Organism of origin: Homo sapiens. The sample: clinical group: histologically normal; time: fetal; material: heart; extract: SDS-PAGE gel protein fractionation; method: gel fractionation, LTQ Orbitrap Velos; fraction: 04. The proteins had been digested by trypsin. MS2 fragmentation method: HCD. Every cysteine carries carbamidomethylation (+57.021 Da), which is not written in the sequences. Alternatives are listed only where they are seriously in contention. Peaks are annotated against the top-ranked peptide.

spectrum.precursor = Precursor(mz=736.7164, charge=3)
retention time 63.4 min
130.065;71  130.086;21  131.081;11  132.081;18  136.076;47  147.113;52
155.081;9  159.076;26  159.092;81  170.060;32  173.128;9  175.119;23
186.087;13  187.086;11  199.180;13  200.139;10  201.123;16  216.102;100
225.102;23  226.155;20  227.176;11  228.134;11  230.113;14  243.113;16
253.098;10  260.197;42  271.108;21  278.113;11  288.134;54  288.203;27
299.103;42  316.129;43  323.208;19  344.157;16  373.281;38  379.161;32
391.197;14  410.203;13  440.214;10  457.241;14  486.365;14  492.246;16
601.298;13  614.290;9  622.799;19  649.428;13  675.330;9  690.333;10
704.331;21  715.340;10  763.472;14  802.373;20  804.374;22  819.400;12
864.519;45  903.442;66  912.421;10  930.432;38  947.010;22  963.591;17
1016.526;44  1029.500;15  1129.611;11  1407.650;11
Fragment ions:
imm(W): 159.092
a2: 288.134
y1: 147.113
imm(Y): 136.076
y7: 864.519
b2: 316.129
y2: 260.197
y3: 373.281
int. TNY: 379.161
y17(2+): 947.010
y1-17: 130.086
int. PPK: 323.208
y8: 963.591
int. TNYI: 492.246
y6: 763.472
y4: 486.365
int. NYI: 391.197
int. PPKYD: 601.298
y5: 649.428
Candidates, best first:
#1 WEPPKYDGGSQVTNYILLK (0.99)
Formula: C103H154N24O30; Calculated monoisotopic mass: 2207.1263 Da; Bond coverage: 9 of 18; Source protein: Titin (TTN, Q8WZ42); Residues the ladder does not order: W1-E2, P3-Q11